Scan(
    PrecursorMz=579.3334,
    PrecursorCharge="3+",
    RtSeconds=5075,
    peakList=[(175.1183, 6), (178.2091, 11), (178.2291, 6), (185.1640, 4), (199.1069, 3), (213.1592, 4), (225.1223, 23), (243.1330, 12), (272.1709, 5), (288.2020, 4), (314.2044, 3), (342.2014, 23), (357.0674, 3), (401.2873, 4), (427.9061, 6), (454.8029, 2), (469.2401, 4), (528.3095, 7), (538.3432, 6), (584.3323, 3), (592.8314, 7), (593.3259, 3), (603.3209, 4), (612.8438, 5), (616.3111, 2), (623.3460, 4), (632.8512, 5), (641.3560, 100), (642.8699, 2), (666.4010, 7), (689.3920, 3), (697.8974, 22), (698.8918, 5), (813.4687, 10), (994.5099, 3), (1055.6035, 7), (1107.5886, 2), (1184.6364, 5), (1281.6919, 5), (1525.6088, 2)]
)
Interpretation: (ac)-SLVIPEK(gg)FQHILR
Confidence in the match: firm, 99%
Chemical formula: C80H130N22O21; Precursor mass error: +0.2 ppm; Intensity explained: 78%; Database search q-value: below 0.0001; Organism: Homo sapiens; Measured neutral mass: 1734.978 Da
Peak identities: y1 175.1183, y2 288.2020, y3 401.2873, y4 538.3432, y5 666.4010, y6 813.4687, y7 1055.6035, y7²⁺ 528.3095, y8 1184.6364, y8²⁺ 592.8314, y9 1281.6919, y9²⁺ 641.3560, y10²⁺ 697.8974, b2 243.1330, b3 342.2014, y10-NH3²⁺ 689.3920, b2-H2O 225.1223, a3 314.2044, internal-LV-CO 185.1640, internal-LV 213.1592, internal-PEK(gg) 469.2401, internal-PEK(gg)F 616.3111

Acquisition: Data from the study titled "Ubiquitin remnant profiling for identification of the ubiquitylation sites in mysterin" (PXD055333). The analysed material came from Homo sapiens. Experimental condition: strain: HEK293T; material: cells; genotype: mysterin ATPase mutant (K2426A/K2775A) overexpression; extract: K-ε-GG ubiquitin remnant peptide enrichment. The sample was digested using trypsin. These are HCD spectra acquired on Orbitrap Fusion Lumos.